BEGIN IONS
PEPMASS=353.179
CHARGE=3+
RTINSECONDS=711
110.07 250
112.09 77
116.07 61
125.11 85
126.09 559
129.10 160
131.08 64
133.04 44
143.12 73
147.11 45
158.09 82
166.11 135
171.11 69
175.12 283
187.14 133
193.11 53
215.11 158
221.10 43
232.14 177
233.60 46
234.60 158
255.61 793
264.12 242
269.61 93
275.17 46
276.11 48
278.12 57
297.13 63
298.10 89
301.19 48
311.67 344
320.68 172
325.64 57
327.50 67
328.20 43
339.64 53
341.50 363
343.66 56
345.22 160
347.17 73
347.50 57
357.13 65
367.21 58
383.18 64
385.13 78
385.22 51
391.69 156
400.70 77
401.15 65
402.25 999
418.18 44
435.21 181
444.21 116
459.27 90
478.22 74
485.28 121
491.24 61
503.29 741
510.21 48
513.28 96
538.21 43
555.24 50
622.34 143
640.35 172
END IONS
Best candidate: [+42.0106]-KSC[+57.0215]HTGLGR [99%]
Chemical formula: C42H72N16O14S; Calculated mass: 1056.5135 Da; Intensity explained: 58%; From protein: Serotransferrin (TF, P02787); Residues: 135-143; Species: Homo sapiens; Measured neutral mass: 1056.515 Da
Annotated peaks:
175.12 y(1) +R
232.14 y(2) +G
345.22 y(3) +L
402.25 y(4) +G
503.29 y(5) +T
640.35 y(6) +H
320.68 y(6)^2
400.70 y(7)^2 +C[+57.0215]
444.21 y(8)^2 +S
171.11 b(1) +[+42.0106]-K
418.18 b(3) +SC[+57.0215]
555.24 b(4) +H
278.12 b(4)^2
158.09 y(1)-NH3
215.11 y(2)-NH3
328.20 y(3)-NH3
385.22 y(4)-NH3
485.28 y(5)-H2O
622.34 y(6)-H2O
311.67 y(6)-H2O^2
391.69 y(7)-H2O^2
435.21 y(8)-H2O^2
401.15 b(3)-NH3
538.21 b(4)-NH3
269.61 b(4)-NH3^2
143.12 a(1)
347.17 parent-H2O^3
347.50 parent-NH3^3
298.10 int(C[+57.0215]H)
385.13 int(SC[+57.0215]H)
110.07 immonium H
112.09 immonium R-NH3
133.04 immonium C(cam)

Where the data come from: The sample was taken from Homo sapiens. Conditions of this sample: clinical group: histologically normal; time: adult; material: testis; extract: SDS-PAGE gel protein fractionation; method: gel fractionation, LTQ Orbitrap Elite; fraction: 10. enzyme=trypsin. Fragmentation: HCD.